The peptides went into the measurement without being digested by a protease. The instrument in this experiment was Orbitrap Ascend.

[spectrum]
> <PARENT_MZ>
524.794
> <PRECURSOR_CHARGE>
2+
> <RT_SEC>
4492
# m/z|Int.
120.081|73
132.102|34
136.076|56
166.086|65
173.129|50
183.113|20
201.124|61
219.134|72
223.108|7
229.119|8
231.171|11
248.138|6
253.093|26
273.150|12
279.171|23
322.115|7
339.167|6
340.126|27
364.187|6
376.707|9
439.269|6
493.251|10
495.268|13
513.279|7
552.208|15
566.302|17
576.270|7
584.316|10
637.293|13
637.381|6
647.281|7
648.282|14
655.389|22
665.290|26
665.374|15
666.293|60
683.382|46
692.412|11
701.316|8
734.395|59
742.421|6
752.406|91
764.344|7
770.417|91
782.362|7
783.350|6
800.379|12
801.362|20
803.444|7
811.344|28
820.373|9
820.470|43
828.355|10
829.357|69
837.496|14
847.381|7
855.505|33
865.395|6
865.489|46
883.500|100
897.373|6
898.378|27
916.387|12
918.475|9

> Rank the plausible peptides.
EVQRAVSLF
ID confidence: 99%

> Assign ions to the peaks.
120.08 Imm-F | 166.09 y1 | 201.12 a2 | 229.12 b2 | 248.14 b4-H2O++ | 279.17 y2 | 339.17 b3-H2O | 376.71 b7-H2O++ | 495.27 b4-H2O | 513.28 b4 | 566.30 b5-H2O | 584.32 b5 | 655.39 a6 | 665.37 b6-H2O | 683.38 b6 | 692.41 y6 | 742.42 a7 | 752.41 b7-H2O | 770.42 b7 | 803.44 y7-NH3 | 820.47 y7 | 855.51 a8 | 865.49 b8-H2O | 883.50 b8
Apparently also in the isolation window: DHSPDLYSL [z=2] - 132.10 y1 | 219.13 y2 | 253.09 b2 | 340.13 b3 | 552.21 b5 | 665.29 b6 | 828.36 b7